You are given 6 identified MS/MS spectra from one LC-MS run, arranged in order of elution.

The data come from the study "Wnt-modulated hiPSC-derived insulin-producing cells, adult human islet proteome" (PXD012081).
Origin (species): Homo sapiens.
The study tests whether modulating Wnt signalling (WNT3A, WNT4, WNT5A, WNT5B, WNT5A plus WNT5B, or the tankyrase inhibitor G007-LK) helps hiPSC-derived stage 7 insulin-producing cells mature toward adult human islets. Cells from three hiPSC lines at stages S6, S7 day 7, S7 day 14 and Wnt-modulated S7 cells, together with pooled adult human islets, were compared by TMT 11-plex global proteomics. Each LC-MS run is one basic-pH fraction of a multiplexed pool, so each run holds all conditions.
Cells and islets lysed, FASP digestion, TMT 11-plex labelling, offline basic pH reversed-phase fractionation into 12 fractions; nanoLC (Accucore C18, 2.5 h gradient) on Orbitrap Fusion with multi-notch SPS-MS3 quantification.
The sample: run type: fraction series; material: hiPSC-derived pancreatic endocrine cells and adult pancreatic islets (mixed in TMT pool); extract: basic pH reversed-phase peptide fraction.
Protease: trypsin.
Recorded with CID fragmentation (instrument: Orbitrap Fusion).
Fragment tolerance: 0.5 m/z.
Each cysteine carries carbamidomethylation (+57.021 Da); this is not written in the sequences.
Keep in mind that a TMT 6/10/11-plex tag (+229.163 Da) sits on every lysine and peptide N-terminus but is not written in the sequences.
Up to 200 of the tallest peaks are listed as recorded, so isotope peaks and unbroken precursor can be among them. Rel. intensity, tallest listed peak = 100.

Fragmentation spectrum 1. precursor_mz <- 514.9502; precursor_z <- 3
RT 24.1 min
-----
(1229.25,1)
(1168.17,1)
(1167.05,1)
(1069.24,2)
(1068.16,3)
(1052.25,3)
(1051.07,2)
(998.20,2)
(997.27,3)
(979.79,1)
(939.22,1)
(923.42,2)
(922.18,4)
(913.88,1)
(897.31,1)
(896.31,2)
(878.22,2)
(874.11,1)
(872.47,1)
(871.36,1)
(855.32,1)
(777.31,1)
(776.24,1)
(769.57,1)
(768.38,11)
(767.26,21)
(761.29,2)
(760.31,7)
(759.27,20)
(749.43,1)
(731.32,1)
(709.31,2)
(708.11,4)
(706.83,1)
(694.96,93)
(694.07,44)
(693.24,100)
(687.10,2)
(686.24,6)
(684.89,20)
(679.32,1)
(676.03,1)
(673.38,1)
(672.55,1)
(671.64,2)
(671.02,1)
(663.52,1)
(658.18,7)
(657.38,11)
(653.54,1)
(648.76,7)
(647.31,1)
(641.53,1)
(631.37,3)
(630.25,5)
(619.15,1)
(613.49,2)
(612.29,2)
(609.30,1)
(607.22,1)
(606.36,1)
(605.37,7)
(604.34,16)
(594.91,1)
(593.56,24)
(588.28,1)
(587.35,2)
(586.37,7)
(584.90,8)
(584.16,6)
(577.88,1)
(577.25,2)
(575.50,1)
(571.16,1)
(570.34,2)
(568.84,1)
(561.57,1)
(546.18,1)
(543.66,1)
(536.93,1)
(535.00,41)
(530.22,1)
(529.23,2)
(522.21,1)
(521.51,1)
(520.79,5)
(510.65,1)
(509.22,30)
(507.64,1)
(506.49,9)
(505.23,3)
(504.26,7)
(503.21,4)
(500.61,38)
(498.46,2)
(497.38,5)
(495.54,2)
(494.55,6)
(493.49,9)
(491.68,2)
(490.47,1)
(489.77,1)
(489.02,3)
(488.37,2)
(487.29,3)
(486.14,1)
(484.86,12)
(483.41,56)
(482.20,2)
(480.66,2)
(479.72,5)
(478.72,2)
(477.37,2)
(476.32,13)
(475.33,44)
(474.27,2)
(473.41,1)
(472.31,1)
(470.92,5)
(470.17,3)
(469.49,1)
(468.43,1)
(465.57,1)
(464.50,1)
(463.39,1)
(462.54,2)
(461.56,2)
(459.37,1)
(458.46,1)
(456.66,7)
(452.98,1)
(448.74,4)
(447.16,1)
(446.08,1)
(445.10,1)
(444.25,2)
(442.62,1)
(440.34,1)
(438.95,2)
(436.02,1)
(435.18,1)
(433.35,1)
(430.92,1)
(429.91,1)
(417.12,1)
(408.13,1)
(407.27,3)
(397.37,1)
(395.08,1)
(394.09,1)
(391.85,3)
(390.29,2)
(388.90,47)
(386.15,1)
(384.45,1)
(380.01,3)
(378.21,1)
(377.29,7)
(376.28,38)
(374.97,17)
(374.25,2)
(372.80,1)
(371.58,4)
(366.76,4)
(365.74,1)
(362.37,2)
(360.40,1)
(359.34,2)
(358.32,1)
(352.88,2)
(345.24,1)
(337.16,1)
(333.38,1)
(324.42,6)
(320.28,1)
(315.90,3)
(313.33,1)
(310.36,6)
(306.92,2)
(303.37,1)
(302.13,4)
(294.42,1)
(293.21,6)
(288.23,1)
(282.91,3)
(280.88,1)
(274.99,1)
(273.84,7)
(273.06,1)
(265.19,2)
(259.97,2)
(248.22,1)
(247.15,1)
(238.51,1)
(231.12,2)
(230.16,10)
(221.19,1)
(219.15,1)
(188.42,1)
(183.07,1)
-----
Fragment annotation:
y1 +K 376.28
y2 +V 475.33
y3 +E 604.34
y4 +Y 767.26
y5^2 +E 448.74
b1 +C 390.29
b4^2 +RTE 388.90
b6^2 +YE 535.00
y3-H2O 586.37
b4-NH3 759.27
p-H2O^3 509.22
y1 isotope 377.29
y2 isotope 476.32
y3 isotope 605.37
b4-NH3 isotope 760.31
y4 isotope 768.38
Peptide matches:
- CRTEYEVK (prob. 99%)
Error: +0.7 ppm; Matched intensity: 29%; Backbone bonds with an ion: 6 of 7; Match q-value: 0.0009; Protein: Polyadenylate-binding protein-interacting protein 1 (PAIP1, Q9H074)

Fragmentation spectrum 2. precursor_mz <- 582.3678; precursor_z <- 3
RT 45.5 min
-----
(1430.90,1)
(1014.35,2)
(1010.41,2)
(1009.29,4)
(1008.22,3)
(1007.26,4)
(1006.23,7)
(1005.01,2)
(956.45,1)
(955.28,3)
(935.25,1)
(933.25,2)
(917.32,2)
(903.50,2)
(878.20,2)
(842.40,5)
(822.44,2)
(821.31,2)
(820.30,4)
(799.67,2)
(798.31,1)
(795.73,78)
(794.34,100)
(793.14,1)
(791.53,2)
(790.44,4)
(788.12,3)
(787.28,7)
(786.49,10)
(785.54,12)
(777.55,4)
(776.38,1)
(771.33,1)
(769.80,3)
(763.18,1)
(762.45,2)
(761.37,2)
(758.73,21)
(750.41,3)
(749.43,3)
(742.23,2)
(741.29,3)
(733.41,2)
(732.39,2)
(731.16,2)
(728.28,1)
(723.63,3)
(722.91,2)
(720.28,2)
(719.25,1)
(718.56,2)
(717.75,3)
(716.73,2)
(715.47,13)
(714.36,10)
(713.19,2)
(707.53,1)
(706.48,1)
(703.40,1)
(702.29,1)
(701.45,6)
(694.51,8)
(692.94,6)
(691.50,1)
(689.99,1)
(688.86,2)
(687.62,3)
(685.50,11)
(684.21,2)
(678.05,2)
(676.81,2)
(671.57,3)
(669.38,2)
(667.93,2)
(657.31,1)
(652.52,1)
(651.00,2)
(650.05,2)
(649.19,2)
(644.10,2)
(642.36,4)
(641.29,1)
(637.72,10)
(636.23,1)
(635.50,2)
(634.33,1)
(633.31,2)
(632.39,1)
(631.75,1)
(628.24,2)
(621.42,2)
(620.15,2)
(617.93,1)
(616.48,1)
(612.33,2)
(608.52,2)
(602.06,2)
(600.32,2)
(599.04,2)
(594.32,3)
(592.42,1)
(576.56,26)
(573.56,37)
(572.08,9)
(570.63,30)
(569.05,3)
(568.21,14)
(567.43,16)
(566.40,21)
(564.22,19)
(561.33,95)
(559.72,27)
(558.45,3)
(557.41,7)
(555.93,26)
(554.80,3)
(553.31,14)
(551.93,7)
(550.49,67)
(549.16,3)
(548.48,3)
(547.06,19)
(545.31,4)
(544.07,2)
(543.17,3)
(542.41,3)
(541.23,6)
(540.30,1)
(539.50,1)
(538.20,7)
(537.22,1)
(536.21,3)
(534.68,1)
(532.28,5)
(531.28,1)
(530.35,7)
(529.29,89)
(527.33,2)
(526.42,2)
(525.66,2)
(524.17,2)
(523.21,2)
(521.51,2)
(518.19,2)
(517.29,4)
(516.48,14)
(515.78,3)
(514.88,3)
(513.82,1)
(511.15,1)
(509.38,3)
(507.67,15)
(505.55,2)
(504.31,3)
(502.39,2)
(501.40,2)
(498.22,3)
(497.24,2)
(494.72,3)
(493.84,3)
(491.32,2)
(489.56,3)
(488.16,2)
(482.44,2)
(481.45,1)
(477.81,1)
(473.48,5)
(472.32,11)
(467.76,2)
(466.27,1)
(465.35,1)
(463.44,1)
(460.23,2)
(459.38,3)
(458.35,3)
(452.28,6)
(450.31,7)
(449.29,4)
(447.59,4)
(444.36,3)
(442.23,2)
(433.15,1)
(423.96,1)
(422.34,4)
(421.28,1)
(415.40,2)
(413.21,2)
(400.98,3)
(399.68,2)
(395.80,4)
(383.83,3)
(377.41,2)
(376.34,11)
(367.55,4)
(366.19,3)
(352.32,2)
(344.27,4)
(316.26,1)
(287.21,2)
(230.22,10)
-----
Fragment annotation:
y1 +K 376.34
y5^2 516.48
y7^2 +IE 637.72
b1 +N 344.27
b2 +Q 472.32
b4 +IE 714.36
b5 +Q 842.40
b8^2 +LGK 685.50
y2-H2O 715.47
y6-H2O^2 572.08
a3 557.41
p-H2O^3 576.56
y1 isotope 377.41
Peptide matches:
- NQIEQLGKK (prob. 90%)
Error: +0.0 ppm; Matched intensity: 11%; Backbone bonds with an ion: 5 of 8; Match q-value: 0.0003; Protein: Alpha-aminoadipic semialdehyde synthase, mitochondrial (AASS, Q9UDR5)

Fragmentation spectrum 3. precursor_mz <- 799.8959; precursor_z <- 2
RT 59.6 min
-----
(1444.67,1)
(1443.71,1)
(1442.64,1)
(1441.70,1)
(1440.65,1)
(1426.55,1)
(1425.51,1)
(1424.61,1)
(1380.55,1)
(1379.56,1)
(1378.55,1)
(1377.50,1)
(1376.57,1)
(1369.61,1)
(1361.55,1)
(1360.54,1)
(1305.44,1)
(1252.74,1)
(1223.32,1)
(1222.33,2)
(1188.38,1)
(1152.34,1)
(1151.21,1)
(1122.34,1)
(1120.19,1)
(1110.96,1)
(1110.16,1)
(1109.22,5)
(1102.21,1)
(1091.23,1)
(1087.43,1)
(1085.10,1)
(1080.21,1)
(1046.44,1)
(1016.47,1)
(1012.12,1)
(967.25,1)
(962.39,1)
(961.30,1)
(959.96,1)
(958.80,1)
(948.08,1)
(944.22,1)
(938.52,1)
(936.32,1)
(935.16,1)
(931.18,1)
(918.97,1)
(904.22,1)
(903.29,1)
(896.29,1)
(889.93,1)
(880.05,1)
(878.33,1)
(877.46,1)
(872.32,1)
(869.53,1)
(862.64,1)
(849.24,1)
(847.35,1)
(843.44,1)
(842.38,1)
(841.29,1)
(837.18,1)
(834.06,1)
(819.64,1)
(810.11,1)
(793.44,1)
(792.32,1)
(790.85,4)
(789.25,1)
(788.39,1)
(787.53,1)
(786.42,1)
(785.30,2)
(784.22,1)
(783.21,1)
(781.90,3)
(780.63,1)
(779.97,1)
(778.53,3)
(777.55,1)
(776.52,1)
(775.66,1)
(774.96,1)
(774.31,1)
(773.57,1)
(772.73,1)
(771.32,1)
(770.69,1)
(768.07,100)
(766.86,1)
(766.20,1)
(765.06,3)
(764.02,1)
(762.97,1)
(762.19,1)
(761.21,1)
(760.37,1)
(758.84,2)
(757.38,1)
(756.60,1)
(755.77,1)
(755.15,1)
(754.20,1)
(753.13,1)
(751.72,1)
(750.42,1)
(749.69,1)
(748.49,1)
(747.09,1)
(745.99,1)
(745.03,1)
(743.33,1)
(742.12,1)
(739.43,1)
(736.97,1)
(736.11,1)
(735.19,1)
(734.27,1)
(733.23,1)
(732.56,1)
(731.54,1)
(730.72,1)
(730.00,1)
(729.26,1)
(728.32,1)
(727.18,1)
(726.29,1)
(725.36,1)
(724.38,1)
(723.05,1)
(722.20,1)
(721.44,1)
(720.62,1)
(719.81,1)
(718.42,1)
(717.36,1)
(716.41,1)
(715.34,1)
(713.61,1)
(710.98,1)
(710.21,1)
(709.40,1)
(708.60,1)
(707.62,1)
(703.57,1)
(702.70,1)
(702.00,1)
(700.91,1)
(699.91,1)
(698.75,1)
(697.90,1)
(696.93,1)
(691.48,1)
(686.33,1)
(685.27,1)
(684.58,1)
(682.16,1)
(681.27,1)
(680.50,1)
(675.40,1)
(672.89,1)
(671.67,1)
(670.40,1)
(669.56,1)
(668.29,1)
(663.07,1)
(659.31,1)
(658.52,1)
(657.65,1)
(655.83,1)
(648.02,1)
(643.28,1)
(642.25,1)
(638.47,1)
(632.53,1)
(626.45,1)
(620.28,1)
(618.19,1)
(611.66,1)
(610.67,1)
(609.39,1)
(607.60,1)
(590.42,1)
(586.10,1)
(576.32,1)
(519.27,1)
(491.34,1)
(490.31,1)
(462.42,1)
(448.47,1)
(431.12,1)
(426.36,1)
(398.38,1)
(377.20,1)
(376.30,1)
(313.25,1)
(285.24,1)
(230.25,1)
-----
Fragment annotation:
y10 1109.22
p-H2O^2 790.85
y10 isotope 1110.16
Peptide matches:
- M[+15.9949]LPYGCLATGDR (prob. 90%)
Error: -1.4 ppm; Matched intensity: 5%; Backbone bonds with an ion: 1 of 11; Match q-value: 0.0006; Protein: Phosphatidylinositol 4,5-bisphosphate 3-kinase catalytic subunit beta isoform (PIK3CB, P42338)

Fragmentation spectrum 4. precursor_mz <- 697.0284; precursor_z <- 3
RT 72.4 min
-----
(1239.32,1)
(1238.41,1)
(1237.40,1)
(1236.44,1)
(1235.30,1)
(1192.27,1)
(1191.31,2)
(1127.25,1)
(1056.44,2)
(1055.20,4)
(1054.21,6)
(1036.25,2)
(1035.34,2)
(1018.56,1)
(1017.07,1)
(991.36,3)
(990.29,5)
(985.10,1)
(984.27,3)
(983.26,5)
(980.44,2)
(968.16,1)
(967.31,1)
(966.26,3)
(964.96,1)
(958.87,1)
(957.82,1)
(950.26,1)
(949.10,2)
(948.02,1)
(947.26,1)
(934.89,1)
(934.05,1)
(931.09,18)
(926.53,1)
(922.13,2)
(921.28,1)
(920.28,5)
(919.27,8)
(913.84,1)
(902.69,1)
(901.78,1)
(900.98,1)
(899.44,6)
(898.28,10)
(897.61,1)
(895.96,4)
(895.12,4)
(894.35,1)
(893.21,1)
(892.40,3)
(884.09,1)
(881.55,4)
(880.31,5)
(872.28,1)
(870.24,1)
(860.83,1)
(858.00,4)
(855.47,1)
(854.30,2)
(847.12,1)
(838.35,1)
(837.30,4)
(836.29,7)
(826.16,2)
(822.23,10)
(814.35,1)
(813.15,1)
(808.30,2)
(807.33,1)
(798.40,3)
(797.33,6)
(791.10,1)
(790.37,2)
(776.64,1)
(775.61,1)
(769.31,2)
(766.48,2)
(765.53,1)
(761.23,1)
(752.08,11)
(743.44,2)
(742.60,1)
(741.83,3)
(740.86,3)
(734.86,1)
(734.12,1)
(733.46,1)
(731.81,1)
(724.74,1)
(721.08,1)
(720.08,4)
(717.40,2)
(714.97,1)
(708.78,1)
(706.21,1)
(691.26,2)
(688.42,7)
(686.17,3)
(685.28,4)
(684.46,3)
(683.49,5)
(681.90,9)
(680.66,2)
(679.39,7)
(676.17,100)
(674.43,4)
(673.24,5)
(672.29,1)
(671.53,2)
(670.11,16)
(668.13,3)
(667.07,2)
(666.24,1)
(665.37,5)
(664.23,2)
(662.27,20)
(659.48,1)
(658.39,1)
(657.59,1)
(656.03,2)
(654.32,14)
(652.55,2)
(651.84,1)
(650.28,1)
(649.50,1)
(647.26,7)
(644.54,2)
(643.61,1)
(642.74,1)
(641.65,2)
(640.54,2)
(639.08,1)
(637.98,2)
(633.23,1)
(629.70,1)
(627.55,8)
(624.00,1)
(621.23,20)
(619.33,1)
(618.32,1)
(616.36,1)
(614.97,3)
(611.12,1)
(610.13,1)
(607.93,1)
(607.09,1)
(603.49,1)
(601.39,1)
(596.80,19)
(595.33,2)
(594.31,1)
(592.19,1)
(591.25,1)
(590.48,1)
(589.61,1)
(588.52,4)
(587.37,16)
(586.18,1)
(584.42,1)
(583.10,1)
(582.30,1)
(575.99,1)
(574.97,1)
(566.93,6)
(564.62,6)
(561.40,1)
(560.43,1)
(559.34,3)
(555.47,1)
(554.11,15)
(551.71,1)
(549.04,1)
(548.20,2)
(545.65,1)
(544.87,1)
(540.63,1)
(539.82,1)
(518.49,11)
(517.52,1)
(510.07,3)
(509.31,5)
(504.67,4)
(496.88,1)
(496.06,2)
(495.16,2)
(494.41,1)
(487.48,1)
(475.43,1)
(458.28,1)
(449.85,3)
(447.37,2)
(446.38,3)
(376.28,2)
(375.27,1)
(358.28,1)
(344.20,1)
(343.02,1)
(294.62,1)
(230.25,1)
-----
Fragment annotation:
y6 673.24
y7 +Y 836.29
y8 +M[+15.9949] 983.26
y10^2 +HA 596.80
y13^2 +PLT 752.08
b5 797.33
b6 +T 898.28
b8^2 +HA 554.11
b12^2 822.23
b13^2 +A 858.00
b6-H2O 880.31
b7^2 or y9-H2O^2 518.49
y10-H2O^2 or b3 587.37
b5 isotope 798.40
y7 isotope 837.30
b6 isotope 899.44
y8 isotope 984.27
Peptide matches:
- NNEPLTHAM[+15.9949]YNLASLR (prob. 99%)
Error: +0.4 ppm; Matched intensity: 21%; Backbone bonds with an ion: 8 of 15; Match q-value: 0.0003; Protein: ATP-dependent RNA helicase DHX30 (DHX30, Q7L2E3)

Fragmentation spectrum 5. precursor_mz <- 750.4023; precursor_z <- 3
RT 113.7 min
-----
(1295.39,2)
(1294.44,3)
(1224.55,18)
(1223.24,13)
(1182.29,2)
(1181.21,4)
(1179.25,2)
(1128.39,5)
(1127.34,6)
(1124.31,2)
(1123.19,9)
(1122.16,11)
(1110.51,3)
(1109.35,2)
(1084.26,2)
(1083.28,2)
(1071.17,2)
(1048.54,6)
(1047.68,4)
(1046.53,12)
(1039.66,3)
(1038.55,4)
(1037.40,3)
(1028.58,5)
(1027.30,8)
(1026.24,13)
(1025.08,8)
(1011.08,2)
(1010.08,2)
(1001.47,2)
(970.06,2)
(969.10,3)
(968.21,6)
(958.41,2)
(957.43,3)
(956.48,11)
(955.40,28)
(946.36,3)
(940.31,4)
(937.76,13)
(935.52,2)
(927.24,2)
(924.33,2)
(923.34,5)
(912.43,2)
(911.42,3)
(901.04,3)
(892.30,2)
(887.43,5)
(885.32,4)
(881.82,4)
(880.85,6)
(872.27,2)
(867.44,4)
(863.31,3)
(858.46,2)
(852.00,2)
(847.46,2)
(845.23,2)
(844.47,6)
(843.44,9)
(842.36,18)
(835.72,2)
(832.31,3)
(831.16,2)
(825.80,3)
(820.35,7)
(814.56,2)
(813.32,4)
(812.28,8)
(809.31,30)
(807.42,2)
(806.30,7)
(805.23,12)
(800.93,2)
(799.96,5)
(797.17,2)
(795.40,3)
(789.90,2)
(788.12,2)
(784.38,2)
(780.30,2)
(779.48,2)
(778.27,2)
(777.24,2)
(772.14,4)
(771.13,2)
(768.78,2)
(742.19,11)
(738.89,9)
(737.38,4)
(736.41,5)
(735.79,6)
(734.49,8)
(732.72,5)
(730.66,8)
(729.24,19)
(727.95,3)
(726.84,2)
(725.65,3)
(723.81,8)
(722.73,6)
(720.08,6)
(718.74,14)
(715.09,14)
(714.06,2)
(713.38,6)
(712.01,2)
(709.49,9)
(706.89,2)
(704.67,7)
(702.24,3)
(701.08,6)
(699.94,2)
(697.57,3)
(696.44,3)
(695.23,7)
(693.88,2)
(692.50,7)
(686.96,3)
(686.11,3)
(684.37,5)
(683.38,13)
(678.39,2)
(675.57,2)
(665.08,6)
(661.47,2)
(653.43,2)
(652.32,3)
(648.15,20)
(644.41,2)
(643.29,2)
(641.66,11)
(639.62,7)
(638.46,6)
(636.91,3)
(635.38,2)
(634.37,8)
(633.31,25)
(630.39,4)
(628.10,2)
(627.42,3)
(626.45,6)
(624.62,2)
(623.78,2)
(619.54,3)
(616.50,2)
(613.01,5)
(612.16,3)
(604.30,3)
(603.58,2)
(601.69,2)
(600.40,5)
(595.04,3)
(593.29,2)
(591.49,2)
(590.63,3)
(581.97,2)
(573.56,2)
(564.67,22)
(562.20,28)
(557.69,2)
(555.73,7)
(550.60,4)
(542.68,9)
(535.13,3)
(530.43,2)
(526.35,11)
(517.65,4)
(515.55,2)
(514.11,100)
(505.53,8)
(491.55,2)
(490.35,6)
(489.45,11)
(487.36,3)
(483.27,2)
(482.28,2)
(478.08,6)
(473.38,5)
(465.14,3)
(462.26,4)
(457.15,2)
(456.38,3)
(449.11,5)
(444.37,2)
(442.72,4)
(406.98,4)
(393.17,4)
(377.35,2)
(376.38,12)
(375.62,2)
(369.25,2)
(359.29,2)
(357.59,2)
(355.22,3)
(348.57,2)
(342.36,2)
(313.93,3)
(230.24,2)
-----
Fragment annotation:
y3 +NCR 449.11
y4 +I 562.20
y5 +A 633.31
y7 +GD 805.23
y8 +Y 968.21
y10 +PG 1122.16
y11 +T 1223.24
b4 713.38
b5 +V 812.28
b6 +V 911.42
b7^2 +D 514.11
b8^2 +T 564.67
b9 +P 1224.55
b10^2 +G 641.66
b13^2 +YGD 809.31
y5 isotope 634.37
y7 isotope 806.30
b5 isotope 813.32
b6 isotope 912.43
y8 isotope 969.10
y10 isotope 1123.19
Peptide matches:
- LRLTVVDTPGYGDAINCR (prob. 99%)
Error: +0.6 ppm; Matched intensity: 29%; Backbone bonds with an ion: 11 of 17; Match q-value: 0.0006; Protein: Septin-2 (SEPTIN2, Q15019)

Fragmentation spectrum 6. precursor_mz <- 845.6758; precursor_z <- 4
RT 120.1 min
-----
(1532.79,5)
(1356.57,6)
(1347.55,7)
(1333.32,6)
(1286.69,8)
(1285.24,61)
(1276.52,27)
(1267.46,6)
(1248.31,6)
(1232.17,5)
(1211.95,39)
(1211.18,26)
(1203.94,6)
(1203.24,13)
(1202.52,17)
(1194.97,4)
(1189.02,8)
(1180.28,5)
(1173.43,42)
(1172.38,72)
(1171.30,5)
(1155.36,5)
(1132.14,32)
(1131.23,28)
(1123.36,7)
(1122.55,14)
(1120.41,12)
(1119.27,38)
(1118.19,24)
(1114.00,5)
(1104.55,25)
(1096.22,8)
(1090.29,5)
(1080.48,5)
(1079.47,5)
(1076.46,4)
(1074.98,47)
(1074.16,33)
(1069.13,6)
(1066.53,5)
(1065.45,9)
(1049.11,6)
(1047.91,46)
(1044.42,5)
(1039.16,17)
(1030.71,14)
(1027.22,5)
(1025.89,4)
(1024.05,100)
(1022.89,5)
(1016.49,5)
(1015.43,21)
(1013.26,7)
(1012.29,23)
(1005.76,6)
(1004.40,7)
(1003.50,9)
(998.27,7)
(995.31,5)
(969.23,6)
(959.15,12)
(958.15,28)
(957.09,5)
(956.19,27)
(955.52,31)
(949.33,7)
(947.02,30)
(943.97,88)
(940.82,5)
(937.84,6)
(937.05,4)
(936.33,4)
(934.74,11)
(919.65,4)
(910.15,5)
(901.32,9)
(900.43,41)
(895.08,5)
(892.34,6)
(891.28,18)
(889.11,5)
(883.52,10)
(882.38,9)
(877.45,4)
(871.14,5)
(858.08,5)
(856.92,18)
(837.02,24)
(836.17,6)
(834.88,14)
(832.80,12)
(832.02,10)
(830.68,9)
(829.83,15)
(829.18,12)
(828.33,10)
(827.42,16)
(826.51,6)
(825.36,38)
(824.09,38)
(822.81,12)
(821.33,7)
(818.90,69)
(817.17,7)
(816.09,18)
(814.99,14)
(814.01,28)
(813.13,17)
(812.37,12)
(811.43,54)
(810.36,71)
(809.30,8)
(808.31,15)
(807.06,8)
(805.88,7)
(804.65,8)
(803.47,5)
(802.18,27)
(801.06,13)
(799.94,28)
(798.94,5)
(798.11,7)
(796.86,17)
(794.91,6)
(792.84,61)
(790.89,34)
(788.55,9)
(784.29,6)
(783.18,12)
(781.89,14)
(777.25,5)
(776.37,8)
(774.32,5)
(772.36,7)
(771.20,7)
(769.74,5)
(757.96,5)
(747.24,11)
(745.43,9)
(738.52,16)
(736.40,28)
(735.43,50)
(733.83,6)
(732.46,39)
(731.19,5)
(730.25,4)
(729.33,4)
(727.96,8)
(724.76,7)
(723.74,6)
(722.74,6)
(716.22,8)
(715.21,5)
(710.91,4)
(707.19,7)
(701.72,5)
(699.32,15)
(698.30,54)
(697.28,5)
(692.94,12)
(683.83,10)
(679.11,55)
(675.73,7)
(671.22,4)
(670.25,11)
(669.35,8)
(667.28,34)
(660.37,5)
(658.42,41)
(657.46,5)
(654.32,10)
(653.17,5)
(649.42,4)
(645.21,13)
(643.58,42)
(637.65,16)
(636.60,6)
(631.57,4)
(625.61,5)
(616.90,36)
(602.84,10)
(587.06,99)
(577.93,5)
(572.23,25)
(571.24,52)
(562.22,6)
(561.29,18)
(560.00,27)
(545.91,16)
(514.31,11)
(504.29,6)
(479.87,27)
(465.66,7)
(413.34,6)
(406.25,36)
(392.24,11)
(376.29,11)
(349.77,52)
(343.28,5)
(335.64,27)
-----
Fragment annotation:
y5 825.36
y8 +PSY 1172.38
y8^2 587.06
y9^2 +L 643.58
y10^2 +A 679.11
y11^2 +L 735.43
y12^2 +E 799.94
y13^2 +N 856.92
y14^2 +S 900.43
y15^2 +S 943.97
y16^2 +C 1024.05
y17^2 +T 1074.98
y19^2 +CN 1211.95
y20^2 +F 1285.24
b2 +NC 504.29
b3 +G 561.29
b4 +H 698.30
b4^2 349.77
b5^2 +I 406.25
b6^2 +F 479.87
b8^2 +CN 616.90
b9^2 +T 667.28
b10^2 +C 747.24
b13^2 +SSN 891.28
b14^2 +E 956.19
b15^2 +L 1012.29
b16^2 +A 1047.91
b17^2 +L 1104.55
b3 isotope 562.22
b4 isotope 699.32
y5 isotope 826.51
y8 isotope 1173.43
Peptide matches:
- NCGHIFCNTCSSNELALPSYPKPVR (prob. 99%)
Error: +1.9 ppm; Matched intensity: 38%; Backbone bonds with an ion: 16 of 24; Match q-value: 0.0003; Protein: RUN and FYVE domain-containing protein 1 (RUFY1, Q96T51)